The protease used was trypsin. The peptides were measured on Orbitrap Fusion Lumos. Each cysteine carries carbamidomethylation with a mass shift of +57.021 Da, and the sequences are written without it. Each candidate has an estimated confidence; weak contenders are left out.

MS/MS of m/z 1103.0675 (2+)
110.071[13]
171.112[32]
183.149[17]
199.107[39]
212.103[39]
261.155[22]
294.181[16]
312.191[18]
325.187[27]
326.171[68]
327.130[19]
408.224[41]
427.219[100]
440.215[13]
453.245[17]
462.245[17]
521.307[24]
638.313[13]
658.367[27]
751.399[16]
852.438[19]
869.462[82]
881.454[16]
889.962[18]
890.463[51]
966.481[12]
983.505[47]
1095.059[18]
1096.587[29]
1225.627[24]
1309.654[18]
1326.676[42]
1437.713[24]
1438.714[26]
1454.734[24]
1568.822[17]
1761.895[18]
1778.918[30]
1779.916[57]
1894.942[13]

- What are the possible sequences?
  TPIDPNLQTEINPNHLFNK
Estimated probability: 0.99

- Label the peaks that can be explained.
  261.155 y2, 408.224 y3, 521.307 y4, 658.367 y5, 869.462 y7, 983.505 y8, 1096.587 y9, 1225.627 y10, 1326.676 y11, 1454.734 y12, 1778.918 y15, 889.962 y15²⁺, 199.107 b2, 312.191 b3, 427.219 b4, 638.313 b6, 751.399 b7, 852.438 y7-NH3, 966.481 y8-NH3, 1309.654 y11-NH3, 1437.713 y12-NH3, 1761.895 y15-NH3, 881.454 y15-NH3²⁺, 294.181 b3-H2O, 1779.916 b16-H2O, 171.112 a2, 212.103 int(PN), 325.187 int(PNL), 326.171 int(PID), 327.130 int(DPN), 440.215 int(IDPN), 453.245 int(PNLQ), 462.245 int(PNHL), 110.071 H immonium, 1438.714 y12-NH3+i

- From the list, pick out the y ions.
  y2, y3, y4, y5, y7, y8, y9, y10, y11, y12 and y15.